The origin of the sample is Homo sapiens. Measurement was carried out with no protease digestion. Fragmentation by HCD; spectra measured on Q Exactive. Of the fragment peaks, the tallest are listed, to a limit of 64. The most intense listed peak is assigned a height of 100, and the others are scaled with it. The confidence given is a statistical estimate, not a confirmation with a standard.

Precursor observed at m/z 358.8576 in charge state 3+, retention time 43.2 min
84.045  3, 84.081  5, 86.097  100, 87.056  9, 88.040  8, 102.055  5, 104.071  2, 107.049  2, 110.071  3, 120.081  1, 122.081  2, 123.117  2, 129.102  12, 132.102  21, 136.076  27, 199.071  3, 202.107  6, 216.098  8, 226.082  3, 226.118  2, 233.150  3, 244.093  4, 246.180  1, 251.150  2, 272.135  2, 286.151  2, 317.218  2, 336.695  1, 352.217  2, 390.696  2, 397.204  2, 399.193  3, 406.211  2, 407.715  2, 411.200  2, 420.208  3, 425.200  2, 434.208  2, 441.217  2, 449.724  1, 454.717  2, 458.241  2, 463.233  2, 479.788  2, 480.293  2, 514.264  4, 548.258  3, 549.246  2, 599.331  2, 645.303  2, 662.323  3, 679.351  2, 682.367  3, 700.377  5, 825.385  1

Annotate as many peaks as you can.
84.045 imm E-H2O, 84.081 imm K-NH3, 86.097 imm L/I, 87.056 a1, 102.055 imm E, 110.071 imm H, 132.102 y1, 136.076 imm Y, 216.098 a2, 226.082 b2-H2O, 233.150 y2, 244.093 b2, 251.150 internal HL, 411.200 b4-H2O, 463.233 b8-H2O++, 548.258 b5-H2O, 549.246 b5-NH3, 662.323 b6-NH3, 679.351 b6, 825.385 b7-NH3

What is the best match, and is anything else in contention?
- NEGKHLYTL - probable

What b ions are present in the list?
b2 and b6.

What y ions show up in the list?
y1 and y2.